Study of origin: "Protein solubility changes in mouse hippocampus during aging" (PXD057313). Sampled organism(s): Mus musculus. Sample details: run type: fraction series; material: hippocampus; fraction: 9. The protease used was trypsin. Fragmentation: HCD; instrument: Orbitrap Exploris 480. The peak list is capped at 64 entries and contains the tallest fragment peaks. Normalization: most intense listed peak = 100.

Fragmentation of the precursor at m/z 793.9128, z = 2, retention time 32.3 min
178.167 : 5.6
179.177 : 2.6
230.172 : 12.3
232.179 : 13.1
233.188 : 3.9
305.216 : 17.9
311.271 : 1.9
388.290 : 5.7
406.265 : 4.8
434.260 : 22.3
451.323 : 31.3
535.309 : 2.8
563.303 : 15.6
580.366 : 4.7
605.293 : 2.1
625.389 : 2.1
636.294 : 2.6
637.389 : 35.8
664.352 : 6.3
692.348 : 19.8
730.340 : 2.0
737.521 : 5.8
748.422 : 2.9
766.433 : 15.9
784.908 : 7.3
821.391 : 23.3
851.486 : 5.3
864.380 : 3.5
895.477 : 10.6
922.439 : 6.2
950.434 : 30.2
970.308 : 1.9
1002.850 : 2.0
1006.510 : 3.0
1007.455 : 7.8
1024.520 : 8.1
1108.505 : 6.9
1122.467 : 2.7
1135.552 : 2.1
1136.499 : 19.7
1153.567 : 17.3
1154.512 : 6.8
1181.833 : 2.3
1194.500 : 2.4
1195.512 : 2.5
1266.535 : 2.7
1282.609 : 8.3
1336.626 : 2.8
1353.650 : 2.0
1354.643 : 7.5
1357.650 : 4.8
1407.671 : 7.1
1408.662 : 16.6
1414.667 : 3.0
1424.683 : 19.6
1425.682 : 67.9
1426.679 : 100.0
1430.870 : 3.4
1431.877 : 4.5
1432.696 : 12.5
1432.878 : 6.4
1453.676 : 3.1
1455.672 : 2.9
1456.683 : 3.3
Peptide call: (tmtpro)-EEEEEGEK(tmtpro)
Conf.: confident, 99%
Modified residues: a TMTpro tag on the N-terminus and a TMTpro tag on K8; Monoisotopic mass: 1585.7968 Da; Bonds covered: 7 of 7; Measured neutral mass: 1585.811 Da; Order taken from the database: none
Fragment assignments: 451.323 [y1 +K(tmtpro)], 580.366 [y2 +E], 637.389 [y3 +G], 766.433 [y4 +E], 895.477 [y5 +E], 1024.520 [y6 +E], 1153.567 [y7 +E], 434.260 [b1 +(tmtpro)-E], 563.303 [b2 +E], 692.348 [b3 +E], 821.391 [b4 +E], 950.434 [b5 +E], 1007.455 [b6 +G], 1136.499 [b7 +E], 748.422 [y4-H2O], 1006.510 [y6-H2O], 1135.552 [y7-H2O], 406.265 [a1], 535.309 [a2], 664.352 [a3], 922.439 [a5], 1108.505 [a7], 784.908 [precursor-H2O^2+], 305.216 [cleaved tag]